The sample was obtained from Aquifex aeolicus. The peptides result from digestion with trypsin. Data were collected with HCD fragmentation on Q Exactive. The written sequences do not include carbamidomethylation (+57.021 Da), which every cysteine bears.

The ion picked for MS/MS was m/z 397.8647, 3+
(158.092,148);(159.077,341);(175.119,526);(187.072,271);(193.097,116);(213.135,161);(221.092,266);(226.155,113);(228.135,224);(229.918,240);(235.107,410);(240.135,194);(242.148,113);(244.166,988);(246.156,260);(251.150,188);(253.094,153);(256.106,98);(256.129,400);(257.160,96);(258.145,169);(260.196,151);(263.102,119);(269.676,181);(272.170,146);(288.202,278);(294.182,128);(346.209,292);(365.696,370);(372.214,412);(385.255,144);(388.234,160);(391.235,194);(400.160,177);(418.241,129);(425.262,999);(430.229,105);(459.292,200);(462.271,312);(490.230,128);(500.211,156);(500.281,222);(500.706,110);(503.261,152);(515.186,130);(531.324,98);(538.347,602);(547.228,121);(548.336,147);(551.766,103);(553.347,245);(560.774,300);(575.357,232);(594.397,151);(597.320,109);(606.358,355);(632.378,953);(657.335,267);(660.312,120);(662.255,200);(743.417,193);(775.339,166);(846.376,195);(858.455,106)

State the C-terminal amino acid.
That is lysine (K).

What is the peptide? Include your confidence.
1. ADFDHFLAQK (0.99)

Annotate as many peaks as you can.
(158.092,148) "?";(159.077,341) "a(2)";(175.119,526) "?";(187.072,271) "b(2)";(193.097,116) "?";(213.135,161) "?";(221.092,266) "?";(226.155,113) "?";(228.135,224) "?";(229.918,240) "?";(235.107,410) "?";(240.135,194) "?";(242.148,113) "?";(244.166,988) "?";(246.156,260) "?";(251.150,188) "?";(253.094,153) "?";(256.106,98) "?";(256.129,400) "?";(257.160,96) "y(2)-H2O";(258.145,169) "y(2)-NH3";(260.196,151) "?";(263.102,119) "?";(269.676,181) "?";(272.170,146) "?";(288.202,278) "?";(294.182,128) "?";(346.209,292) "y(3)";(365.696,370) "?";(372.214,412) "y(6)^2";(385.255,144) "?";(388.234,160) "?";(391.235,194) "?";(400.160,177) "?";(418.241,129) "?";(425.262,999) "?";(430.229,105) "?";(459.292,200) "y(4)";(462.271,312) "?";(490.230,128) "?";(500.211,156) "?";(500.281,222) "?";(500.706,110) "?";(503.261,152) "y(8)^2";(515.186,130) "?";(531.324,98) "?";(538.347,602) "?";(547.228,121) "?";(548.336,147) "?";(551.766,103) "y(9)-H2O^2";(553.347,245) "?";(560.774,300) "y(9)^2";(575.357,232) "?";(594.397,151) "?";(597.320,109) "?";(606.358,355) "y(5)";(632.378,953) "?";(657.335,267) "?";(660.312,120) "?";(662.255,200) "?";(743.417,193) "y(6)";(775.339,166) "?";(846.376,195) "b(7)";(858.455,106) "y(7)"
Another precursor seems to contribute: YGLAFPK (2+, m/z 398.22): b(2) (221.092); y(2) (244.166); y(3) (391.235); y(4) (462.271); y(5) (575.357); y(6) (632.378)